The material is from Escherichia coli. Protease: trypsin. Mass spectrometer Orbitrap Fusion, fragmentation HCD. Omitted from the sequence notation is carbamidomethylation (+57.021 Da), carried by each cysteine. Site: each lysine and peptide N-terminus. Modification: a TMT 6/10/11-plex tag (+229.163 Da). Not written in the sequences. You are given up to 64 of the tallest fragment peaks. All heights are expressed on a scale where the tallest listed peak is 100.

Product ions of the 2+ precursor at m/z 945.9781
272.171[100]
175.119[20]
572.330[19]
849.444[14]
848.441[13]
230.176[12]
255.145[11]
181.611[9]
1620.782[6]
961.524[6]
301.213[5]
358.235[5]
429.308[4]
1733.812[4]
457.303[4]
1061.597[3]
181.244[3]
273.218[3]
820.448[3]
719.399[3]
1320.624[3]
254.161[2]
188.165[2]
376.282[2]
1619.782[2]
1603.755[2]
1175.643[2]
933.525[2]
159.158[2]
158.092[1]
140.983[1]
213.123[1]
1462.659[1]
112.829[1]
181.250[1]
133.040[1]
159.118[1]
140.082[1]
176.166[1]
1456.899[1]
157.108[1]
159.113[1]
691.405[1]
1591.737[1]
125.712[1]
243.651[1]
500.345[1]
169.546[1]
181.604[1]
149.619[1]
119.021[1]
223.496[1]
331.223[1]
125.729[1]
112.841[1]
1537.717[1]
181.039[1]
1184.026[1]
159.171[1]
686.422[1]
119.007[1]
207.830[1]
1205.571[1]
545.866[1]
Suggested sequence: AGVDFEIVNNESDPR - confident, 99%
Formula: C78[13C]4H128N21[15N]O29
Calculated mass: 1889.9322 Da
Intensity explained: 71%
Bond coverage: 9 of 14
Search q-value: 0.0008
Protein's organism: Escherichia coli
Measured neutral mass: 1889.942 Da
Residues whose order the peaks leave open: V8-D13
Assignments:
272.171[100] "y2"
175.119[20] "y1"
572.330[19] "b4"
849.444[14] "b6 13C"
848.441[13] "b6"
230.176[12] "n/a"
255.145[11] "y2-NH3"
181.611[9] "n/a"
1620.782[6] "n/a"
961.524[6] "b7"
301.213[5] "b1"
358.235[5] "b2"
429.308[4] "a3"
1733.812[4] "n/a"
457.303[4] "b3"
1061.597[3] "n/a"
181.244[3] "n/a"
273.218[3] "a1"
820.448[3] "a6"
719.399[3] "b5"
1320.624[3] "n/a"
254.161[2] "y2-H2O"
188.165[2] "n/a"
376.282[2] "n/a"
1619.782[2] "b13"
1603.755[2] "n/a"
1175.643[2] "n/a"
933.525[2] "a7"
159.158[2] "n/a"
158.092[1] "y1-NH3"
140.983[1] "n/a"
213.123[1] "n/a"
1462.659[1] "n/a"
112.829[1] "n/a"
181.250[1] "n/a"
133.040[1] "n/a"
159.118[1] "n/a"
140.082[1] "n/a"
176.166[1] "n/a"
1456.899[1] "n/a"
157.108[1] "y1-H2O"
159.113[1] "n/a"
691.405[1] "a5"
1591.737[1] "n/a"
125.712[1] "n/a"
243.651[1] "n/a"
500.345[1] "n/a"
169.546[1] "n/a"
181.604[1] "n/a"
149.619[1] "n/a"
119.021[1] "n/a"
223.496[1] "n/a"
331.223[1] "n/a"
125.729[1] "n/a"
112.841[1] "n/a"
1537.717[1] "n/a"
181.039[1] "n/a"
1184.026[1] "n/a"
159.171[1] "n/a"
686.422[1] "n/a"
119.007[1] "n/a"
207.830[1] "n/a"
1205.571[1] "n/a"
545.866[1] "n/a"